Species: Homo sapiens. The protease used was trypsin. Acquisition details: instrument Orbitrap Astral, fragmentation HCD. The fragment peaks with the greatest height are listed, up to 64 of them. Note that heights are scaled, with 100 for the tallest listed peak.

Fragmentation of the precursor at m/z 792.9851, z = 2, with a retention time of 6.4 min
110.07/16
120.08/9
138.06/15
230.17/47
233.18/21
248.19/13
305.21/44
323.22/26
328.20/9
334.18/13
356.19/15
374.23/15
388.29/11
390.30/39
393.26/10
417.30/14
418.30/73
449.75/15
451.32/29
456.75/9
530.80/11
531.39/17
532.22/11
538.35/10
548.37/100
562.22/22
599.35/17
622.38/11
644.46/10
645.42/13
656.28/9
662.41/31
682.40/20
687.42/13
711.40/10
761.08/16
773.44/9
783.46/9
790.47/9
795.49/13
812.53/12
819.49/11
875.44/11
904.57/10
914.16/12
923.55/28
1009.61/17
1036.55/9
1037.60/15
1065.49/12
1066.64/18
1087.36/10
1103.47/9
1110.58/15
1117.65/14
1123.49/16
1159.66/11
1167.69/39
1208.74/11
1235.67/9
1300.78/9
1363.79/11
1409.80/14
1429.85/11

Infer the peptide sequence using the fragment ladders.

From precursor m/z 792.9851 and charge 2+, the neutral mass comes to 1583.956 Da.

Take water plus a proton (19.018) as the start and read the y series from the C-terminus:
y1 451.32: +432.30 = K(+304.21)
y2 548.37: +97.05 = P
y3 662.41: +114.04 = N
y4 790.47: +128.06 = Q
Gap from the last y ion to MH+: 794.49 = an unassigned stretch

From the N-terminus, the b series, with one proton (1.007) as its origin:
b1 418.30: +417.29 = L/I with the terminal +304.21
b3 682.40: +264.10 = a mass that would fit T + Y
b4 795.49: +113.09 = L/I
b5 923.55: +128.06 = Q
b6 1037.60: +114.05 = N
(MH+ - H2O) less the final b ion: 529.35 = a mass that would fit K(+304.21) + P

The steps fix [+304.2071]-L<gap 264.10>LQNPK[+304.2071], where a mass stands for residues that they leave open. Each L may be isoleucine.

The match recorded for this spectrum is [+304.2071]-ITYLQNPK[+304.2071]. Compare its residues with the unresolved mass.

TY accounts for the 264.10 gap (calc. 264.111).
The peptide's calculated mass is 1583.953 Da.

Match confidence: 99%
Interpreted peaks: 451.32 is y_1 | 548.37 is y_2 | 662.41 is y_3 | 790.47 is y_4 | 1167.69 is y_7 | 418.30 is b_1 | 682.40 is b_3 | 795.49 is b_4 | 923.55 is b_5 | 1037.60 is b_6 | 773.44 is y_4-NH3 | 390.30 is a_1 | 356.19 is int. LQN | 305.21 is intact tag